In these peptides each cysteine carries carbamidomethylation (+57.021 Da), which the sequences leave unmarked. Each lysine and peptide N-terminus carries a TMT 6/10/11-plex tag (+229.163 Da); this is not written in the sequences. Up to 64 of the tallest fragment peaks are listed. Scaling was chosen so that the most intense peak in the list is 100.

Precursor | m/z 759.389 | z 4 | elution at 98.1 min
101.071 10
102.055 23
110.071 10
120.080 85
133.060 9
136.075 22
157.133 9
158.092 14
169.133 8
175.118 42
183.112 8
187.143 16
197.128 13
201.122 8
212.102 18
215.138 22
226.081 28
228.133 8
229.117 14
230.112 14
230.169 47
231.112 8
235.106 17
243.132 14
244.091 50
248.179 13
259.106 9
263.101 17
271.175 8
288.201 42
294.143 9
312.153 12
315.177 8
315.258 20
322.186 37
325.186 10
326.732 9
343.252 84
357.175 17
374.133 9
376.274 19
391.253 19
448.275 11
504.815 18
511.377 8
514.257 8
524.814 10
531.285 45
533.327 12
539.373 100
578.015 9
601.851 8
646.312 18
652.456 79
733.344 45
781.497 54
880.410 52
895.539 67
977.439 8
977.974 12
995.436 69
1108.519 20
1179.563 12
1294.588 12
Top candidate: IPVIENLGATLDQFDAIDFSDNEIR, probability 99%
Molecular formula: C132[13C]4H213N32[15N]O45 | Share of listed intensity explained: 80% | Bond coverage: 15 of 24 | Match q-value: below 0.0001 | Observed mass: 3033.527 Da | Stretches of unproven order: P2-V3, L7-F14, N22-E23
Peak annotations:
b3: 539.373
imm F: 120.080
b1: 343.252
b4: 652.456
y8: 995.436
b6: 895.539
b5: 781.497
y7: 880.410
int EN: 244.091
tag ion: 230.169
y6: 733.344
y4: 531.285
y2: 288.201
y1: 175.118
int EN-H2O: 226.081
imm E: 102.055
int TL: 215.138
a1: 315.258
y9: 1108.519
y5: 646.312
int GAT-H2O: 212.102
int IEN: 357.175
int FD: 263.101
int FS: 235.106
int TL-CO: 187.143
int GAT: 230.112
int IE: 243.132
y1-NH3: 158.092
int LD: 229.117
int PV: 197.128
y10: 1179.563
y11: 1294.588
imm Q: 101.071
y4-NH3: 514.257
int NL: 228.133
y2-NH3: 271.175
int PV-CO: 169.133
a3: 511.377
int LD-CO: 201.122

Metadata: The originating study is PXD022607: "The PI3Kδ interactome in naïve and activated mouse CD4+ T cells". Species: Mus musculus. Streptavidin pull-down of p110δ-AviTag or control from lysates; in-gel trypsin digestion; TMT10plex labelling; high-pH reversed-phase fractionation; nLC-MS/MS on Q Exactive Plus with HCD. Sample details: material: CD4+ T cell blasts; extract: streptavidin affinity purification; mixed: p110δ-AviTag vs control pull-down, unstimulated vs TCR-stimulated. Proteins were proteolysed with trypsin. Acquisition details: instrument Q Exactive Plus, fragmentation HCD.